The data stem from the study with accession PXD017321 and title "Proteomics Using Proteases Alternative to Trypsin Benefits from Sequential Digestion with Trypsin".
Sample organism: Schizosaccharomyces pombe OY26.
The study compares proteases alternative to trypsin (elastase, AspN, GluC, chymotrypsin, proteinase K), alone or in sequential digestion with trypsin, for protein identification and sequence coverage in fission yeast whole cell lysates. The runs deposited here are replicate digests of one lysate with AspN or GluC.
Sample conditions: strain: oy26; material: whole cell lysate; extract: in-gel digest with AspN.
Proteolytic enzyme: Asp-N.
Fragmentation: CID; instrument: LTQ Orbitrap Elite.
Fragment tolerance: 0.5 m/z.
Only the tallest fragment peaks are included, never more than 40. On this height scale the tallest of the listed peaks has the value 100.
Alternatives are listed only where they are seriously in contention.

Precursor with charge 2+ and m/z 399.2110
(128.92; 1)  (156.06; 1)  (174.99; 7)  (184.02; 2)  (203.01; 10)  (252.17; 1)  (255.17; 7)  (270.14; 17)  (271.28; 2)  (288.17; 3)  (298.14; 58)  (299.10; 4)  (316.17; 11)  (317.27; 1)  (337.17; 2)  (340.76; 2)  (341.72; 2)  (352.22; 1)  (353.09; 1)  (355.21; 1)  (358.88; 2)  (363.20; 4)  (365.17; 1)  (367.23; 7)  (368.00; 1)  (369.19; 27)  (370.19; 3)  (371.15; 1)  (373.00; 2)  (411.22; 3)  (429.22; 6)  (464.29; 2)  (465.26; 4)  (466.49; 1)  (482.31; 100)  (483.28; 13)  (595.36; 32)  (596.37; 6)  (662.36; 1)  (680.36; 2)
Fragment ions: y2 at 255.17 | y3 at 369.19 | y4 at 482.31 | y5 at 595.36 | b2 at 203.01 | b3 at 316.17 | b4 at 429.22 | b6 at 680.36 | y4-NH3 at 465.26 | b4-H2O at 411.22 | a2 at 174.99 | a3 at 288.17 | b3-H2O or y5^2 at 298.14 | y3 iso1 at 370.19 | y4 iso1 at 483.28 | y5 iso1 at 596.37
Possible sequences:
- DSILNHV 0.99
Mods: none; Formula: C34H56N10O12; Calculated monoisotopic mass: 796.4079 Da; Explained intensity: 83%